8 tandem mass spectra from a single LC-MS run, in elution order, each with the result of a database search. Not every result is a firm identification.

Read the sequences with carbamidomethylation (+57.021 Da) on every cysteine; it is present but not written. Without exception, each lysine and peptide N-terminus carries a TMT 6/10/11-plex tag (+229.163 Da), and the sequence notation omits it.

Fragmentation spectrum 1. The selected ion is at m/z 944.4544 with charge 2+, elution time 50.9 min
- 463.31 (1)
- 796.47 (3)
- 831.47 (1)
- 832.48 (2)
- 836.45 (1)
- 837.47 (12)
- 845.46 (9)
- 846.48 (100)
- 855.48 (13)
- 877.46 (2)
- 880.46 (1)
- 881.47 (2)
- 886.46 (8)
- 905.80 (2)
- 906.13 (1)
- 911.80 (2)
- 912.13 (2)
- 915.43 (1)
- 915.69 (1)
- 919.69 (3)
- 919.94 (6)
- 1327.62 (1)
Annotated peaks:
463.31 y2+
1327.62 b7-H3PO4+
Best match: KHS[Phospho]S[Phospho]ISS[Phospho]SK
Confidence: 0.15
Close rivals: KHS[Phospho]SIS[Phospho]S[Phospho]SK (0.10); KHSS[Phospho]IS[Phospho]S[Phospho]SK (0.10); KHS[Phospho]S[Phospho]IS[Phospho]SSK (0.05)
Same sequence; the site is what is uncertain.

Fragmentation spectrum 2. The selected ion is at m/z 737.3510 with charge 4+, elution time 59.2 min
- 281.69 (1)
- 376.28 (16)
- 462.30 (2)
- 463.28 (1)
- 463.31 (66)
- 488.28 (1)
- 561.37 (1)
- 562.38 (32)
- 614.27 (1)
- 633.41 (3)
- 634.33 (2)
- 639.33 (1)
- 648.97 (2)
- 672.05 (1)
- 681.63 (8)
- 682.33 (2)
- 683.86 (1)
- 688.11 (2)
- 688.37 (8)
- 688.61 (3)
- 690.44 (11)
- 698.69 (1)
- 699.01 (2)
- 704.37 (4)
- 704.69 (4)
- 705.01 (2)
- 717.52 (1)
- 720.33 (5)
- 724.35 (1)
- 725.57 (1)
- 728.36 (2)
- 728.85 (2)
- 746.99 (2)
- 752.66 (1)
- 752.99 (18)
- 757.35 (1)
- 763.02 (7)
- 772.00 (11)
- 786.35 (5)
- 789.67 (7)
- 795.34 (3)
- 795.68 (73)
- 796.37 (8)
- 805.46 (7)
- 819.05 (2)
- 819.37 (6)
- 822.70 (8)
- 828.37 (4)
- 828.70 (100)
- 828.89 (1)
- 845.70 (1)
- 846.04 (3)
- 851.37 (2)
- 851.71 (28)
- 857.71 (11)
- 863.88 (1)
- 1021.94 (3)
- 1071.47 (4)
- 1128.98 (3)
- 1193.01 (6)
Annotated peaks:
281.69 y3++
376.28 y1+
463.31 y2+
562.38 y3+
614.27 b11+++
633.41 y4+
634.33 b7++
681.63 b13+++
690.44 y5+
752.99 b15+++
772.00 b16+++
795.68 b17+++
805.46 y6+
828.70 b18+++
857.71 b19+++
863.88 b10++
1021.94 b13++
1071.47 b14++
1128.98 b15++
1193.01 b17++
Best match: GRKAS[Phospho]NDSY[Phospho]ENSDVN[Deamidated]GAVSK
Confidence: 0.80

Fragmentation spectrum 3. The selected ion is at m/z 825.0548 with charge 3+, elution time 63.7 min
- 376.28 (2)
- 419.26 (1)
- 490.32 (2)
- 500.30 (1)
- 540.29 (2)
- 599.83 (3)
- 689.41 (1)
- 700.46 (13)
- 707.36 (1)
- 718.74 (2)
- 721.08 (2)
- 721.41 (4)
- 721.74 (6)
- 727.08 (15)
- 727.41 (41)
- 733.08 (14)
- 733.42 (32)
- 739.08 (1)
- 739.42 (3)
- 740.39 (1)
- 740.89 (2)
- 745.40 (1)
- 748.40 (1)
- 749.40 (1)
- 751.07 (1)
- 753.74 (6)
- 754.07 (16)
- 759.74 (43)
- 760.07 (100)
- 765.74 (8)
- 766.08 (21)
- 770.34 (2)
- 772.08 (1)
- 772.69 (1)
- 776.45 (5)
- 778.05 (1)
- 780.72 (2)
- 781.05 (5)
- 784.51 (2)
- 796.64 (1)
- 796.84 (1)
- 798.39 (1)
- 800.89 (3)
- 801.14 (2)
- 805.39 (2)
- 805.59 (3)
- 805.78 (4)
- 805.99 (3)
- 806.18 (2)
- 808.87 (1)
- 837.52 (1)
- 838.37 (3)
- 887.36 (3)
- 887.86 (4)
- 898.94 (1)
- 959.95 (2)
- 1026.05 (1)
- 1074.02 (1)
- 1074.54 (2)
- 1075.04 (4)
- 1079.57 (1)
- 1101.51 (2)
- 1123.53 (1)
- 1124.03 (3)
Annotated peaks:
376.28 y1+
419.26 y5++
490.32 y2+
540.29 b5-H3PO4++
599.83 y8-H3PO4++
700.46 y4+
784.51 b3-H3PO4+
837.52 y5+
838.37 b9-H3PO4++
887.36 b9++
887.86 b9++ isotope
1079.57 b5-H3PO4+
Best match: NKT[Phospho]NT[Phospho]S[Phospho]YEHPLNK
Confidence: 0.75

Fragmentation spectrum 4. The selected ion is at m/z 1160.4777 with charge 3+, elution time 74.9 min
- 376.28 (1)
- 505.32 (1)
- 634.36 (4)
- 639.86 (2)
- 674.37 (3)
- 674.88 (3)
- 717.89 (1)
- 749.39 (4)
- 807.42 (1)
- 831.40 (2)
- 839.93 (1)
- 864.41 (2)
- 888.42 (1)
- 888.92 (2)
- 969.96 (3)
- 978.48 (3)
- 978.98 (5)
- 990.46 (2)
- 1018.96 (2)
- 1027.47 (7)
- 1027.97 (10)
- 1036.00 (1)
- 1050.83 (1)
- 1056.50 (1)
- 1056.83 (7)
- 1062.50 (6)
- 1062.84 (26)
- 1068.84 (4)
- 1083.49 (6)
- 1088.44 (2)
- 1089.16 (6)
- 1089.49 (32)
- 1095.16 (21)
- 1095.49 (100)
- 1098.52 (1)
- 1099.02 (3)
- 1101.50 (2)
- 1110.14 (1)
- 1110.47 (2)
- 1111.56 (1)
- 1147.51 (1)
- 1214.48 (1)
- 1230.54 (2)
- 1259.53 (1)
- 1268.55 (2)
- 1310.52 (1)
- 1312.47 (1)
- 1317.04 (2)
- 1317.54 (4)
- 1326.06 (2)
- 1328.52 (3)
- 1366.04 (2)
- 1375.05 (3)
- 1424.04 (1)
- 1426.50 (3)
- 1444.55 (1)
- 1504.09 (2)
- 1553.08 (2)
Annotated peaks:
376.28 y1+
505.32 y2+
634.36 y3+
639.86 b7++
674.37 b8-H3PO4++
674.88 b8-H3PO4++ isotope
717.89 b9-H3PO4++
749.39 y4+
807.42 b5+
831.40 b10++
864.41 y5+
888.42 b11++
888.92 b11++ isotope
969.96 b12++
978.48 b13-H3PO4++
978.98 b13-H3PO4++ isotope
990.46 y7-H3PO4+
1018.96 b13-NH3++
1027.47 b13++
1027.97 b13++ isotope
1088.44 y7+
1147.51 b16-H3PO4++
1214.48 y9-H3PO4+
1312.47 y9+
1317.04 b19-H3PO4++
1317.54 b19-H3PO4++ isotope
1328.52 y10-H3PO4+
1366.04 b19++
1426.50 y10+
1444.55 y20++
1553.08 y22-NH3++
Best match: QSFSQKNS[Phospho]SENYDNGS[Phospho]GS[Phospho]DDEEK
Confidence: 0.85
Close rivals: QSFSQKNSS[Phospho]ENYDNGS[Phospho]GS[Phospho]DDEEK (0.15)
Same sequence; the site is what is uncertain.
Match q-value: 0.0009

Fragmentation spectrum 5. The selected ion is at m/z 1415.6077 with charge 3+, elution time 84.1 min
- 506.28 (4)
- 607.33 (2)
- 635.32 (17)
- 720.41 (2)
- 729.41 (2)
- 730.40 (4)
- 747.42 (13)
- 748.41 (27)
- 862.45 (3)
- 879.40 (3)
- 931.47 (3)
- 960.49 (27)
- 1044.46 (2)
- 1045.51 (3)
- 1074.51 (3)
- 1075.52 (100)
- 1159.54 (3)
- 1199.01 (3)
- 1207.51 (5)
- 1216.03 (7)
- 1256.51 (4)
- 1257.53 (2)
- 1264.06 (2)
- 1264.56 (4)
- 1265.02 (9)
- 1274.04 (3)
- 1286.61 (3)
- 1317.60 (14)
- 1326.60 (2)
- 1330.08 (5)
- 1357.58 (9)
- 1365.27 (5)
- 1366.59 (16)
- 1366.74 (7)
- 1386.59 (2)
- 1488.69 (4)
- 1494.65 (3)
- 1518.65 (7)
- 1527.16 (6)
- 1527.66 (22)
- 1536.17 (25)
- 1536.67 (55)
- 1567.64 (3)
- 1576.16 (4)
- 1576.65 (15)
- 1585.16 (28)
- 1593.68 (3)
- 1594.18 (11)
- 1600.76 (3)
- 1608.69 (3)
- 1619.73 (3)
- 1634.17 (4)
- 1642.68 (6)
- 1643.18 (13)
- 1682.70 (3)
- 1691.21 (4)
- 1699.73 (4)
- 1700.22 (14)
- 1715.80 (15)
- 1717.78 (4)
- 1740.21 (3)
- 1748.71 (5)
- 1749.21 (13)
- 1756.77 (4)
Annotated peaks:
506.28 b2+
607.33 a3+
635.32 b3+
720.41 a4+
729.41 y4-H2O+
730.40 b4-H2O+
747.42 y4+
748.41 b4+
862.45 y5+
931.47 y6-H3PO4+
960.49 b6+
1045.51 y7-H3PO4+
1075.52 b7+
1216.03 y19-H3PO4++
1256.51 y19-NH3++
1257.53 y8+
1264.06 b20++
1264.56 b20++ isotope
1265.02 y19++
1286.61 b9+
1330.08 y21-H3PO4++
1386.59 b22++
1488.69 y11-H3PO4+
1536.17 y25-H3PO4++
1536.67 y25-H3PO4++ isotope
1576.16 y25-H2O++
1576.65 y25-NH3++
1585.16 y25++
1593.68 y26-H3PO4++
1594.18 y26-H3PO4++ isotope
1600.76 b12+
1619.73 y12-H3PO4+
1634.17 y26-NH3++
1642.68 y26++
1643.18 y26++ isotope
1682.70 b27-H2O++
1699.73 y28-H3PO4++
1700.22 b28-H3PO4++
1715.80 b13+
1740.21 b28-H2O++
1748.71 y28++
1749.21 b28++
Best match: FEEIPDDPNNSLDNTENSEHMNTNNNS[Phospho]DQNEK at M+1
Confidence: 0.98
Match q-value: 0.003

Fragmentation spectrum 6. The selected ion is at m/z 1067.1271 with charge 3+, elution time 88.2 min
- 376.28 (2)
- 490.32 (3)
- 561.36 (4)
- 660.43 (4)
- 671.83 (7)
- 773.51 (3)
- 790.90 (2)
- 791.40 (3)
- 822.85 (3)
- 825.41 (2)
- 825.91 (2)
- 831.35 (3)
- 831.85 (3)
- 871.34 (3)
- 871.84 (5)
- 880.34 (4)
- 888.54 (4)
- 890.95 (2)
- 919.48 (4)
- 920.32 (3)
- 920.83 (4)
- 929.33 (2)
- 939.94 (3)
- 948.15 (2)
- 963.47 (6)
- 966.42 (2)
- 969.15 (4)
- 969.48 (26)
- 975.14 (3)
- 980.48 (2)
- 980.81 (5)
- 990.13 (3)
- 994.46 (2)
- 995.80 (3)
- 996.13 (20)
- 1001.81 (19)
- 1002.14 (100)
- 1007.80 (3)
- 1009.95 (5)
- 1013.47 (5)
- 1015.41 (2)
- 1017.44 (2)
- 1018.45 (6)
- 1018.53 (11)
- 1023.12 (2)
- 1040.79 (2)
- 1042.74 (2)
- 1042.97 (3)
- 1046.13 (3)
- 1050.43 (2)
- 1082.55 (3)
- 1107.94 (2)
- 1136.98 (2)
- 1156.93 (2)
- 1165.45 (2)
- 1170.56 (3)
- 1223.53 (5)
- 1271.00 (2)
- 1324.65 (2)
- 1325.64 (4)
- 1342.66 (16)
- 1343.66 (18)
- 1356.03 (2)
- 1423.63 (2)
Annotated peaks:
376.28 y1+
490.32 y2+
561.36 y3+
660.43 y4+
773.51 y5+
790.90 b9++
791.40 b9++ isotope
825.41 b10-H3PO4++
825.91 b10-H3PO4++ isotope
888.54 y6+
939.94 y12-H3PO4++
966.42 b12-H3PO4++
994.46 b6+
1015.41 b12++
1170.56 y8+
1223.53 b8+
Best match: NM[Oxidation]QNNFNDKS[Phospho]S[Phospho]DS[Phospho]DDIVANK
Confidence: 0.90
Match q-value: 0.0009

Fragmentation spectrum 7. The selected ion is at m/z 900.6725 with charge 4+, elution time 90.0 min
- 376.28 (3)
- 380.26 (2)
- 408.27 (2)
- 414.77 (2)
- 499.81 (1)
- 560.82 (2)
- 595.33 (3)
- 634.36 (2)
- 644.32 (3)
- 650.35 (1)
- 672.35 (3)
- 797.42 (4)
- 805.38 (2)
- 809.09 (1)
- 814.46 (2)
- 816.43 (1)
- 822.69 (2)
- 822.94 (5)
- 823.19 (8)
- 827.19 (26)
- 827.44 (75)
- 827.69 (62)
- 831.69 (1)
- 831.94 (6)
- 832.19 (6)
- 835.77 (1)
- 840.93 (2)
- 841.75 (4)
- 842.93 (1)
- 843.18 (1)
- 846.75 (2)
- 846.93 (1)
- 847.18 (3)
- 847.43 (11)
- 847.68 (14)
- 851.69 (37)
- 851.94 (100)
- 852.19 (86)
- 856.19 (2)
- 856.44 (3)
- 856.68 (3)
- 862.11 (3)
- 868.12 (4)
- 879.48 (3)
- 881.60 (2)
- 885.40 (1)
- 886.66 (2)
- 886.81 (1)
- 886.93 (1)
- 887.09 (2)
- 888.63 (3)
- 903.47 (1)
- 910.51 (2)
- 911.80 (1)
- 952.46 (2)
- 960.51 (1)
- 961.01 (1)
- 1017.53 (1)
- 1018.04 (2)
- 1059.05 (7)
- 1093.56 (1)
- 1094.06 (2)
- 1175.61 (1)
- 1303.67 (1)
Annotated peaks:
376.28 y1+
380.26 y4++
414.77 y5-H3PO4++
560.82 y7-H3PO4++
644.32 y8-H3PO4++
672.35 b4+
814.46 b10++
960.51 b12++
961.01 b12++ isotope
1017.53 b13++
1018.04 b13++ isotope
1059.05 b14-H3PO4++
Best match: NVNDIEIKNEEYNT[Phospho]S[Phospho]YES[Phospho]QRVK
Confidence: 0.85
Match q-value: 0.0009

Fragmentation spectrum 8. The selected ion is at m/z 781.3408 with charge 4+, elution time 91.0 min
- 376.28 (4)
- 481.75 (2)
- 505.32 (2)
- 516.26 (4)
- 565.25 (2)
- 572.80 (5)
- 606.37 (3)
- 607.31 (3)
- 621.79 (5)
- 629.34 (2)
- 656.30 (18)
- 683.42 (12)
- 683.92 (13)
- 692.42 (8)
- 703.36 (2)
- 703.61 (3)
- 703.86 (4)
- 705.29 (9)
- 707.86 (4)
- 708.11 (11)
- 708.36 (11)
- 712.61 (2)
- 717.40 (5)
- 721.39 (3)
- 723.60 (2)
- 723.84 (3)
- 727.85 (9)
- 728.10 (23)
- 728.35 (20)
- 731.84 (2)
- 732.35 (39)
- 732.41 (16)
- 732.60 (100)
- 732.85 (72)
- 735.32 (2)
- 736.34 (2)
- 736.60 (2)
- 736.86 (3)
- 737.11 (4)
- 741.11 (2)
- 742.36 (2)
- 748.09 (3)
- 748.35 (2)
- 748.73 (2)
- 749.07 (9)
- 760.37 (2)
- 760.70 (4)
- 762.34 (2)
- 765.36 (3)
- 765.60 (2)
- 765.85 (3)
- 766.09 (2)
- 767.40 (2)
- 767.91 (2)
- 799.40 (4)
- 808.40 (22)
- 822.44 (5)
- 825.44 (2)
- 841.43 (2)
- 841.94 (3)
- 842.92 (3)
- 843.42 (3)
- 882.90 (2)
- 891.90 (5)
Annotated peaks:
376.28 y1+
481.75 b6-H3PO4++
505.32 y2+
565.25 b7-H3PO4++
606.37 y3+
621.79 b8-H3PO4++
629.34 y9++
705.29 b9-H3PO4++
721.39 y4+
799.40 y12-H2O++
808.40 y12++
822.44 y5+
825.44 b5-H3PO4+
842.92 y13-H3PO4++
843.42 y13-H3PO4++ isotope
882.90 y13-H2O++
891.90 y13++
Best match: SIYYS[Phospho]HS[Phospho]LS[Phospho]PTCLNAHTDTEK
Confidence: 0.75
Close rivals: S[Phospho]IYYSHS[Phospho]LS[Phospho]PTCLNAHTDTEK (0.10)
Same sequence; the site is what is uncertain.

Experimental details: Material from Plasmodium falciparum 3D7 was analysed. Sample conditions: strain: 3D7 DiCre PP7-HA:loxP; material: schizonts (saponin-lysed parasite pellet); medium: RPMI 1640 with Albumax II in human erythrocytes; extract: SMOAC phosphopeptide enrichment, basic reversed-phase fractionation; tmt channels: vehicle (DMSO) vs rapamycin-induced PP7 disruption, 5 each; fraction: fraction 4. The protease here was trypsin. Mass spectrometer Orbitrap Eclipse, fragmentation CID.